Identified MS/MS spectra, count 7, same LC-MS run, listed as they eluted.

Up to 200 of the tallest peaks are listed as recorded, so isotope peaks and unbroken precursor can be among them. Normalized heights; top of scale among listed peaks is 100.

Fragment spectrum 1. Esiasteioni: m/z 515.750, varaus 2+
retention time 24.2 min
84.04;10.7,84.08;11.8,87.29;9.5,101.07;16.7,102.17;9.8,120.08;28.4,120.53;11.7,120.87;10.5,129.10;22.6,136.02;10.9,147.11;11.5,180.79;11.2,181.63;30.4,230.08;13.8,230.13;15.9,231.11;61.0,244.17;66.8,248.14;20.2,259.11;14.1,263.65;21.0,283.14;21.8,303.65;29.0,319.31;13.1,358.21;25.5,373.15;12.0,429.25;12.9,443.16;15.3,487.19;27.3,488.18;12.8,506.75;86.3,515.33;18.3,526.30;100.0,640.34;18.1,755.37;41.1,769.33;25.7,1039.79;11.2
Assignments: 84.04 (imm(Q-NH3)), 84.08 (imm(K-NH3)), 101.07 (a1), 120.08 (imm(F)), 129.10 (y1-H2O), 147.11 (y1), 230.08 (int. DN), 244.17 (y2), 248.14 (a2), 259.11 (b2-NH3), 263.65 (y5++), 283.14 (int. NPA), 358.21 (y3), 373.15 (b3-H2O), 429.25 (y4), 487.19 (b4-H2O), 488.18 (b4-NH3), 506.75 (prec-H2O++), 526.30 (y5), 640.34 (y6), 755.37 (y7), 769.33 (b7-H2O)
Suggested sequence: QFDNPANPK [confident, 99%]
Mods: none | Chemical formula: C45H67N13O15 | Residues the ladder does not order: Q1-F2

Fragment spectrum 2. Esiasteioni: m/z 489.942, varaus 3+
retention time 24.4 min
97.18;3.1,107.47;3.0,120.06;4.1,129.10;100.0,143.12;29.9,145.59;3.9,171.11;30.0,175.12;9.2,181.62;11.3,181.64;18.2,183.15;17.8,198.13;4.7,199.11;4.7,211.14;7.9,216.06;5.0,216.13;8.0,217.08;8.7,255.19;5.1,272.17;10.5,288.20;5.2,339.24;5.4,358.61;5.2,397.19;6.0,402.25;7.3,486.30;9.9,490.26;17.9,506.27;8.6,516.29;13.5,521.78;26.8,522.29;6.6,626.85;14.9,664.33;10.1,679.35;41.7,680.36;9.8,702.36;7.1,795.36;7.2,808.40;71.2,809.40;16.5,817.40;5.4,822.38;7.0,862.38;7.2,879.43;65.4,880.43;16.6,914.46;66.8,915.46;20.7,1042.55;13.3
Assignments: 175.12 (y1), 198.13 (b2-H2O), 199.11 (b2-NH3), 216.13 (b2), 272.17 (y2), 339.24 (int. KPI), 486.30 (y4), 521.78 (y9++), 522.29 (y9++ M+1), 626.85 (y11++), 817.40 (y7), 914.46 (y8), 915.46 (y8 M+1), 1042.55 (y9)
Suggested sequence: SKPIKPTDDITPR [confident, 98%]
Mods: none | Chemical formula: C64H110N18O21 | Residues the ladder does not order: S1-K2, P3-I4, T7-D9, I10-T11

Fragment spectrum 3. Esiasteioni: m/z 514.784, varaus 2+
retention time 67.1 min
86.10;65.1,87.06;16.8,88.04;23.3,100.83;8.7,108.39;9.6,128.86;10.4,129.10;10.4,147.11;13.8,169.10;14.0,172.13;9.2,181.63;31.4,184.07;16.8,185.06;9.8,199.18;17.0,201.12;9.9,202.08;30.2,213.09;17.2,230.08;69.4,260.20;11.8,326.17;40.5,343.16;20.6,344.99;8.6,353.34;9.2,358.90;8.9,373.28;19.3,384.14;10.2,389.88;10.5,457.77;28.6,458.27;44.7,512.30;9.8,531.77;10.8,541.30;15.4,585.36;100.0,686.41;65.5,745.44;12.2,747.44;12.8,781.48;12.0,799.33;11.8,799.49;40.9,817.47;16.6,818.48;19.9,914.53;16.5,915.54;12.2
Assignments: 86.10 (imm(L/I)), 87.06 (a1), 88.04 (imm(D)), 129.10 (y1-H2O), 147.11 (y1), 202.08 (a2), 213.09 (int. PD), 230.08 (b2), 260.20 (y2), 326.17 (int. PDL), 343.16 (b3), 373.28 (y3), 585.36 (y5), 686.41 (y6), 781.48 (y7-H2O), 799.49 (y7)
Suggested sequence: NDLTPDLLK [confident, 99%]
Mods: none | Chemical formula: C45H77N11O16 | Residues the ladder does not order: N1-D2, P5-D6

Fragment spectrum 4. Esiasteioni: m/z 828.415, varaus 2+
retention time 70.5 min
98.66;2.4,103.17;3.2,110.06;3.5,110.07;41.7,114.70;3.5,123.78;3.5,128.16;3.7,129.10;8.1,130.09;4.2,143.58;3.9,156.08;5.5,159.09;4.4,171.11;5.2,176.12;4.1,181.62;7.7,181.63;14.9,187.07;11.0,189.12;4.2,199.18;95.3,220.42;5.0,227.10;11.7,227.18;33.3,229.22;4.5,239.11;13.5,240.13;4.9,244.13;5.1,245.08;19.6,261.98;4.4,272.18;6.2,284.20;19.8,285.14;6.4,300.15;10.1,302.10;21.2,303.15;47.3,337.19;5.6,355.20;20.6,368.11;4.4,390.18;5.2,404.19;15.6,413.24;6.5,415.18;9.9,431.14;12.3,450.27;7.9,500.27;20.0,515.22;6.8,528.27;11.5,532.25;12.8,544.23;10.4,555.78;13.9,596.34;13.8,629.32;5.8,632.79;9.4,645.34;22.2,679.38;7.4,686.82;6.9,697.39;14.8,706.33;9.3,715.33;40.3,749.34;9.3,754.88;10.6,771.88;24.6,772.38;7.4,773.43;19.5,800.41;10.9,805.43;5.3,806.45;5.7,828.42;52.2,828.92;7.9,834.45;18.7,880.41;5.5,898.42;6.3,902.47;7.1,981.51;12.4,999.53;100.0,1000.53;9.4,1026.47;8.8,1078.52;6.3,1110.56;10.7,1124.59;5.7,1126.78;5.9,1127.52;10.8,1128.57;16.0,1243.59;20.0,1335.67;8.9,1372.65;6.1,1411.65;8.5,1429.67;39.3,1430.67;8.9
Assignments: 110.07 (imm(H)), 171.11 (int. LG), 187.07 (int. GE), 199.18 (a2), 227.10 (int. EP), 227.18 (b2), 239.11 (int. TH), 245.08 (int. ED), 284.20 (b3), 285.14 (y2-H2O), 302.10 (int. GED), 303.15 (y2), 337.19 (int. PEK-H2O), 355.20 (int. PEK), 404.19 (y3), 413.24 (b4), 415.18 (int. LGED), 431.14 (int. GEDE), 500.27 (y8++), 515.22 (y4-NH3), 528.27 (b5), 532.25 (y4), 555.78 (y9-H2O++), 596.34 (int. PEKLQ), 645.34 (y5), 686.82 (y11++), 697.39 (int. PEKLQT), 706.33 (y12-H2O++), 715.33 (y12++), 771.88 (y13++), 772.38 (y13++ M+1), 773.43 (y6), 828.42 (prec++), 828.92 (prec++ M+1), 902.47 (y7), 981.51 (y8-H2O), 999.53 (y8), 1000.53 (y8 M+1), 1110.56 (y9-H2O), 1124.59 (b10), 1128.57 (y9), 1243.59 (y10), 1335.67 (b12-H2O), 1372.65 (y11), 1411.65 (y12-H2O), 1429.67 (y12), 1430.67 (y12 M+1)
Suggested sequence: LLGEDEPEKLQTHF [confident, 99%]
Mods: none | Chemical formula: C74H114N18O25 | Residues the ladder does not order: H13-F14

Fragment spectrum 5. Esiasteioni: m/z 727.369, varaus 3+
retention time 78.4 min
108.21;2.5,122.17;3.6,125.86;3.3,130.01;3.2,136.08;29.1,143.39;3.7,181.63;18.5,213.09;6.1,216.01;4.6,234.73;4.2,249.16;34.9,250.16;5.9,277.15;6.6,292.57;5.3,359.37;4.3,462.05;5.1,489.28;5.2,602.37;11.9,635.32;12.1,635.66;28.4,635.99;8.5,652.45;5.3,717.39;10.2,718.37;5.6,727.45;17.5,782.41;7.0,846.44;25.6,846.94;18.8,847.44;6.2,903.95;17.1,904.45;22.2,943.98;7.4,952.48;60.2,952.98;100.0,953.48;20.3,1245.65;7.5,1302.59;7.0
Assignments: 136.08 (imm(Y)), 213.09 (int. PD), 249.16 (a2), 250.16 (a2 M+1), 277.15 (b2), 489.28 (y4), 602.37 (y5), 635.32 (y16+++), 717.39 (y6), 782.41 (y13++), 846.44 (y14++), 846.94 (y14++ M+1), 847.44 (y14++ M+2), 903.95 (y15++), 904.45 (y15++ M+1), 943.98 (y16-NH3++), 952.48 (y16++), 952.98 (y16++ M+1), 953.48 (y16++ M+2)
Suggested sequence: YLPDQYRPISETDINSIR [fairly confident, 90%]
Mods: none | Chemical formula: C96H150N26O32 | Residues the ladder does not order: Y1-L2, Y6-T12, N15-R18

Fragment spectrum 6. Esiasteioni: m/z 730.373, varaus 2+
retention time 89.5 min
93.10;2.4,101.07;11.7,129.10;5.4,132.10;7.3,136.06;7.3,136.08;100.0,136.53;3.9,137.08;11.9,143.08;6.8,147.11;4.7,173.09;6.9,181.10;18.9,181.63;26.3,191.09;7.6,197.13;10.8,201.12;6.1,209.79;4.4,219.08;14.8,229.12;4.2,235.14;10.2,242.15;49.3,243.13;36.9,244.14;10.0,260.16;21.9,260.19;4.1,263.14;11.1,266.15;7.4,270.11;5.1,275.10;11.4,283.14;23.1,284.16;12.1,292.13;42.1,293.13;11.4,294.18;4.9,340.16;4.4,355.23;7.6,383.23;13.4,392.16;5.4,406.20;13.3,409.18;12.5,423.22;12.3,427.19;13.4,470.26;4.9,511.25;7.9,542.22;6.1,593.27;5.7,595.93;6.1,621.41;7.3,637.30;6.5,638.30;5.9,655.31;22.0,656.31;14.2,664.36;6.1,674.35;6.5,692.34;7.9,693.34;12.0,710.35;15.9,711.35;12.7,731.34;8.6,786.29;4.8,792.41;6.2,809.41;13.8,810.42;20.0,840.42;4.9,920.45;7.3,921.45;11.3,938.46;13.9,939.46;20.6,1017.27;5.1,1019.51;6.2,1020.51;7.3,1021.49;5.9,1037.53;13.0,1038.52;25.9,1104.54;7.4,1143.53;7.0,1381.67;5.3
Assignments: 101.07 (imm(Q)), 132.10 (y1), 136.08 (imm(Y)), 137.08 (imm(Y) M+1), 201.12 (a2), 229.12 (b2), 242.15 (y2-H2O), 243.13 (y2-NH3), 244.14 (y2-NH3 M+1), 260.16 (y2), 266.15 (int. PSV-H2O), 270.11 (int. DPG), 283.14 (int. PGQ), 284.16 (int. PSV), 383.23 (int. PSVV), 406.20 (y3-NH3), 423.22 (y3), 427.19 (int. PGQGS), 511.25 (b5), 637.30 (b7-H2O), 655.31 (b7), 656.31 (b7 M+1), 674.35 (int. PSVVYQ), 920.45 (b10-H2O), 938.46 (b10), 1019.51 (b11-H2O), 1020.51 (b11-NH3), 1037.53 (b11)
Suggested sequence: IDPGQGSPSVVYQL [confident, 99%]
Mods: none | Chemical formula: C65H102N16O22 | Source protein: Transmembrane 9 superfamily member 9 (TMN9, Q9C5N2) | Taxon: Arabidopsis thaliana | Residues the ladder does not order: I1-D2, P3-Q5, G6-S7, P8-V10

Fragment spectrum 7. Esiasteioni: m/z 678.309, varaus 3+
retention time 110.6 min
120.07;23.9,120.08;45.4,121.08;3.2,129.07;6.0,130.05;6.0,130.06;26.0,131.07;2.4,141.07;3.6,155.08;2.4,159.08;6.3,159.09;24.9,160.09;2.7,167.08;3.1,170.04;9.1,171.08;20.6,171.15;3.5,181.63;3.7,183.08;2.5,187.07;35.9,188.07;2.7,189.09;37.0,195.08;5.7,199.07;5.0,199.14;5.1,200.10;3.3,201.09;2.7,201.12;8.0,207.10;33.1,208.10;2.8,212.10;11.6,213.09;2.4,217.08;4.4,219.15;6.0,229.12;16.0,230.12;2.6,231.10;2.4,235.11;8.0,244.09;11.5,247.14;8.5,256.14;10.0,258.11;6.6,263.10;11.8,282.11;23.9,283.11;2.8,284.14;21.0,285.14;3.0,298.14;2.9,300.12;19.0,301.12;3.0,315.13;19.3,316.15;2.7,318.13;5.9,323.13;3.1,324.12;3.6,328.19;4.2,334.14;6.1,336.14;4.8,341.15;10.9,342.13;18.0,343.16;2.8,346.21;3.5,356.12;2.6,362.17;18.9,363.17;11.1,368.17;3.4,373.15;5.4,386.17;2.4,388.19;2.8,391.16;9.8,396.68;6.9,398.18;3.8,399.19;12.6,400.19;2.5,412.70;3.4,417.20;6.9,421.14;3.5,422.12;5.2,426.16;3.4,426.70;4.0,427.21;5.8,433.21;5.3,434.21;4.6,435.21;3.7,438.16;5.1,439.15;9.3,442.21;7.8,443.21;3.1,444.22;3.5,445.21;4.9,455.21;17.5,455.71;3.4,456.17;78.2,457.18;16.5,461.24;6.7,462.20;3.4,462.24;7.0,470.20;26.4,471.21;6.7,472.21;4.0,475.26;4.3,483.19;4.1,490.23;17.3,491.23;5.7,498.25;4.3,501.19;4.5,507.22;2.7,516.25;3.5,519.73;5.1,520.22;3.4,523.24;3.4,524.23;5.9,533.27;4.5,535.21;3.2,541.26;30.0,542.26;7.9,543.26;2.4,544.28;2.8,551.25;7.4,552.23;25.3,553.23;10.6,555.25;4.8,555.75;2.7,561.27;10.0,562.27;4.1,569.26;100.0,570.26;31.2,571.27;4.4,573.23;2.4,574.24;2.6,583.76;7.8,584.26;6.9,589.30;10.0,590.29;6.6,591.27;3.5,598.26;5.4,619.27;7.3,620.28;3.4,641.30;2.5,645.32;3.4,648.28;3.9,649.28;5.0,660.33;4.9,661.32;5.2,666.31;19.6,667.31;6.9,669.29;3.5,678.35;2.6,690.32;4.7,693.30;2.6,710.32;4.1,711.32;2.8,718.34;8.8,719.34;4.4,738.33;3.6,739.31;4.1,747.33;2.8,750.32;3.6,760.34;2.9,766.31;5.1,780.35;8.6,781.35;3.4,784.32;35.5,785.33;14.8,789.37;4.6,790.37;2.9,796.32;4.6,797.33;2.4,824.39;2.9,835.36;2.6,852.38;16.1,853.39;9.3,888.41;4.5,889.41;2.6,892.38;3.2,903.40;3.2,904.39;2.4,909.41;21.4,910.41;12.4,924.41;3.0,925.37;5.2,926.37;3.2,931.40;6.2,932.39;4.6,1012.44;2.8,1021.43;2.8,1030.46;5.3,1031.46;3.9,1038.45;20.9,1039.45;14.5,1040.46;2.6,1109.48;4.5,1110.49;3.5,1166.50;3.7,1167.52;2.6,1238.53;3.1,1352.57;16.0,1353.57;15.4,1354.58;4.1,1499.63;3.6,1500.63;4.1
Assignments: 120.07 (y1), 120.08 (imm(F)), 121.08 (imm(F) M+1), 129.07 (int. AG), 159.08 (int. GE-CO), 159.09 (imm(W)), 160.09 (imm(W) M+1), 171.15 (int. VV-CO), 183.08 (int. EA-H2O), 187.07 (int. GE), 188.07 (int. GE M+1), 189.09 (y2-H2O), 195.08 (b2-NH3), 199.07 (int. ES-H2O), 199.14 (int. VV), 200.10 (int. AGA), 201.09 (int. EA), 201.12 (int. DI-CO), 207.10 (y2), 208.10 (y2 M+1), 212.10 (b2), 217.08 (int. ES), 219.15 (int. FV-CO), 229.12 (int. DI), 230.12 (int. DI M+1), 235.11 (int. DF-CO), 244.09 (int. GAD), 247.14 (int. FV), 256.14 (int. PW-CO), 258.11 (int. GEA), 263.10 (int. DF), 284.14 (int. PW), 285.14 (int. PW M+1), 298.14 (int. VES-H2O), 315.13 (int. GEAG), 316.15 (int. VES), 318.13 (y3-H2O), 323.13 (b3-H2O), 324.12 (b3-NH3), 328.19 (int. VVE), 334.14 (int. ADF), 336.14 (y3), 342.13 (int. PED), 346.21 (int. FVV), 362.17 (int. DFV), 373.15 (int. WGE), 391.16 (int. GADF), 417.20 (y4-H2O), 433.21 (int. ADFV), 438.16 (b4-H2O), 439.15 (b4-NH3), 455.21 (int. PEDI), 456.17 (b4), 457.18 (b4 M+1), 461.24 (int. DFVV), 470.20 (int. PWGE), 471.21 (int. PWGE M+1), 472.21 (int. PWGE M+2), 475.26 (int. FVVE), 541.26 (a5), 542.26 (a5 M+1), 551.25 (b5-H2O), 552.23 (b5-NH3), 553.23 (b5-NH3 M+1), 569.26 (b5), 570.26 (b5 M+1), 598.26 (int. PWGEAG), 649.28 (b6-NH3), 666.31 (b6), 667.31 (b6 M+1), 824.39 (a7), 835.36 (b7-NH3), 852.38 (b7), 853.39 (b7 M+1), 892.38 (b8-NH3), 909.41 (b8), 910.41 (b8 M+1), 1021.43 (b9-NH3), 1038.45 (b9), 1039.45 (b9 M+1), 1040.46 (b9 M+2), 1109.48 (b10), 1110.49 (b10 M+1), 1166.50 (b11), 1352.57 (b13), 1353.57 (b13 M+1), 1354.58 (b13 M+2), 1499.63 (b14), 1500.63 (b14 M+1)
Suggested sequence: NPEDIPWGEAGADFVVEST [confident, 99%]
Mods: none | Chemical formula: C90H129N21O33 | Residues the ladder does not order: N1-P2, E3-D4, A12-D13

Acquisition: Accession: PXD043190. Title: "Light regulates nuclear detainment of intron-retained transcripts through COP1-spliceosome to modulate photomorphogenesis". The sample under study is from Arabidopsis thaliana. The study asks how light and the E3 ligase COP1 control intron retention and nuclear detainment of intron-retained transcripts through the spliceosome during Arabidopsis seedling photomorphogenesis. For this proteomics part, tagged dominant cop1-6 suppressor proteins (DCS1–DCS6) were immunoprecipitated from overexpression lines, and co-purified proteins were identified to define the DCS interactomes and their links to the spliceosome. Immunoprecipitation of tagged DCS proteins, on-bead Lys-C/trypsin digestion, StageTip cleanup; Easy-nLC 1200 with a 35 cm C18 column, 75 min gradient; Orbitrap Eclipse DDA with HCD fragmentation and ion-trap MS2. The sample: genotype: DCS2 overexpression (YFP tag); treatment: immunoprecipitation bait DCS2 (YFP tag). Peptides were generated by digestion with trypsin. Fragmentation = HCD.